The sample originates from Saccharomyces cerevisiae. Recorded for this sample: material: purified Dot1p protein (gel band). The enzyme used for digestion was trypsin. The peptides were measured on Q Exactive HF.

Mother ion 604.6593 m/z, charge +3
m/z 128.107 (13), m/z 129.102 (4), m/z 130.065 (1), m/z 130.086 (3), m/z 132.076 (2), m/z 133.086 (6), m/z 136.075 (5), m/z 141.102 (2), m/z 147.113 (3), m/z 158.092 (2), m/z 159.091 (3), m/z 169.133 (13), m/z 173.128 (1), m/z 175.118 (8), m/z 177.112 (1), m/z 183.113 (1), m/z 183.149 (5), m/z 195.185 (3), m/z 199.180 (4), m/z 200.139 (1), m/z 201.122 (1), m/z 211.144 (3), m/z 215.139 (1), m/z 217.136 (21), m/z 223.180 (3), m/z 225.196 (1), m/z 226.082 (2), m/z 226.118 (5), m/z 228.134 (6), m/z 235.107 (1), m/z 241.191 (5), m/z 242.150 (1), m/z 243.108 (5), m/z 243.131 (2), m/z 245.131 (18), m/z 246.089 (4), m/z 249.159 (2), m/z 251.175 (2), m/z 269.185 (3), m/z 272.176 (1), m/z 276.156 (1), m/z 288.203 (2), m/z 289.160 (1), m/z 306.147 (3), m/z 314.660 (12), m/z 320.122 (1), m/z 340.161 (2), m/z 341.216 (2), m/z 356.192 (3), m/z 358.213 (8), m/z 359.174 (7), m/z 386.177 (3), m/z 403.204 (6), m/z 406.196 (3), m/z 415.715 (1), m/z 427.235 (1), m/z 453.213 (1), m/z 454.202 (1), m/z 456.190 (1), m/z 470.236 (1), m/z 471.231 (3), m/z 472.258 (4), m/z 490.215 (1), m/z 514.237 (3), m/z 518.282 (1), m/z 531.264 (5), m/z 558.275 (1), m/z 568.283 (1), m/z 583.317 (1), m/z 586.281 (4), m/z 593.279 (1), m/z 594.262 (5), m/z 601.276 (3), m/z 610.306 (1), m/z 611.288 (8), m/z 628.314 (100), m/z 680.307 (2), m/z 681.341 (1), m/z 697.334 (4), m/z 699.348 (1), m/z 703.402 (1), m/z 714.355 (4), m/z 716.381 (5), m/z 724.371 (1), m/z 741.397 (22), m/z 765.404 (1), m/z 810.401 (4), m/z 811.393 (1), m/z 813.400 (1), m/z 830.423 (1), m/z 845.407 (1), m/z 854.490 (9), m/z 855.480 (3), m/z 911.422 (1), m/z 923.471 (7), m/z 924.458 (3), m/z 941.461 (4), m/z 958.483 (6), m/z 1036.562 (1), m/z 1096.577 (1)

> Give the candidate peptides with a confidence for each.
1. IMIMNLNQIIPQNNR (99%)

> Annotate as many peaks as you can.
y1-17 at 158.092; y1 at 175.118; internal IP-28 at 183.149; internal NL-28 at 200.139; internal IP at 211.144; a2 at 217.136; internal PQ at 226.118; internal NL at 228.134; internal QI at 242.150; internal NQ at 243.108; b2 at 245.131; internal MN at 246.089; y2 at 289.160; y5-17^2 at 306.147; y5^2 at 314.660; internal PQN at 340.161; internal LNQ at 356.192; b3 at 358.213; internal IMN at 359.174; y3-17 at 386.177; y3 at 403.204; internal PQNN at 454.202; internal NLNQ at 470.236; internal IMNL at 472.258; internal MIMN at 490.215; y4-17 at 514.237; y4 at 531.264; y5-17 at 611.288; y5 at 628.314; b6-17 at 699.348; b6 at 716.381; y6-17 at 724.371; y6 at 741.397; b7-17 at 813.400; b7 at 830.423; b8-17 at 941.461; b8 at 958.483; y9 at 1096.577